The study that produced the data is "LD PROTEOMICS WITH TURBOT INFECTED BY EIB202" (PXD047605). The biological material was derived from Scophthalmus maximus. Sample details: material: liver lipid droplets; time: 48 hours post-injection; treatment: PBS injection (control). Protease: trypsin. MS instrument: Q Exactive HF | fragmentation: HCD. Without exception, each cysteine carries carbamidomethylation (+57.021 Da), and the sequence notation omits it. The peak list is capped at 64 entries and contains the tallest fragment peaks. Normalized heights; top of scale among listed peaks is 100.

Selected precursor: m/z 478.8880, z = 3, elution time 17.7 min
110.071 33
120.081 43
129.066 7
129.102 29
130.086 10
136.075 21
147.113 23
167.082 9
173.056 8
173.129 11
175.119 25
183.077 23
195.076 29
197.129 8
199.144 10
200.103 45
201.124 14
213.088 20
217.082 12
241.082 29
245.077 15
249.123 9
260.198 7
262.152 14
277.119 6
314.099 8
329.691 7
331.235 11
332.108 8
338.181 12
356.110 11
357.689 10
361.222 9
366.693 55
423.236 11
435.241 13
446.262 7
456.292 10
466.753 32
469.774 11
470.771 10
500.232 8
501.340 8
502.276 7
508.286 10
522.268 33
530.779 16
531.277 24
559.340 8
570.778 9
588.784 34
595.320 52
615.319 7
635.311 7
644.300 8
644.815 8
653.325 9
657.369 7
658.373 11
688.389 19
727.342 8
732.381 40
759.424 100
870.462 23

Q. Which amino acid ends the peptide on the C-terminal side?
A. Arginine, symbol R.

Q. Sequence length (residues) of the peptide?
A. It contains 12 residues.

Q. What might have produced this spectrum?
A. EEDESIHSFVSR [confident]

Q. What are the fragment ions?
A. 110.071 Imm-H, 120.081 Imm-F, 173.129 SI-CO internal, 175.119 y1, 201.124 SI internal, 217.082 ES internal, 241.082 b2-H2O, 245.077 ED internal, 262.152 y2, 314.099 DES-H2O internal, 332.108 DES internal, 338.181 SIH internal, 356.110 b3-H2O, 357.689 y6-H2O(2+), 361.222 y3, 366.693 y6(2+), 423.236 y7(2+), 466.753 y8(2+), 508.286 y4, 522.268 y9-H2O(2+), 531.277 y9(2+), 588.784 y10(2+), 595.320 y5, 644.300 y11-H2O(2+), 732.381 y6
Probable co-eluting peptide: AQAELDALK/2 at m/z 479.76, with 147.113 y1, 200.103 b2, 260.198 y2, 331.235 y3, 446.262 y4, 688.389 y6, 759.424 y7